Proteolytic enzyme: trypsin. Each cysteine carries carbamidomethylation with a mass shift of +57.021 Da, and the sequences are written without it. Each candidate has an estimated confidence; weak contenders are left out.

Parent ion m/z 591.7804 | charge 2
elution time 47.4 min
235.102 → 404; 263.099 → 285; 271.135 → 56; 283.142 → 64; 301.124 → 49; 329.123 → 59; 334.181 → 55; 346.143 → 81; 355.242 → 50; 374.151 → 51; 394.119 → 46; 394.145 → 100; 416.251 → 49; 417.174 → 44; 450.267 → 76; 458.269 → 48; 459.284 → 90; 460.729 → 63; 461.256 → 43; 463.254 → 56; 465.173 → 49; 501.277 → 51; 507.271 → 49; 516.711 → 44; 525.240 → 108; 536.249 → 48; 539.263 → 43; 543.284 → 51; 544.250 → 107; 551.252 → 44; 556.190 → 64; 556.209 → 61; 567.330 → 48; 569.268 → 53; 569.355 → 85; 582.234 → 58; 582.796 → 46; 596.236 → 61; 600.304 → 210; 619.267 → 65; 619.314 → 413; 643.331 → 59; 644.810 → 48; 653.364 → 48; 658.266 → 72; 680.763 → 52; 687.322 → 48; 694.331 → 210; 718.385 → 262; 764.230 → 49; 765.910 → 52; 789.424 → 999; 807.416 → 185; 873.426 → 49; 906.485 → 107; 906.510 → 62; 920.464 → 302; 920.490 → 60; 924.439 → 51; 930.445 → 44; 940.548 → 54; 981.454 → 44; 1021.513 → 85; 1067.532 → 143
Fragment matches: y7 789.424; y5 619.314; a2 235.102; y8 920.464; b2 263.099; y6 718.385; y9 1067.532; b3 394.145; y4 459.284; y8^2+ 460.729; b4 465.173
Proposed peptides:
* DFMAVCNVVK: 99%
Modified residues: only the fixed ones
Elemental formula: C51H83N13O15S2
Calculated monoisotopic mass: 1181.5573 Da
Precursor mass error: -9.3 ppm
Bonds covered: 6 of 9
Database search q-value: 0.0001
Measured neutral mass: 1181.546 Da
Order taken from the database: N7-K10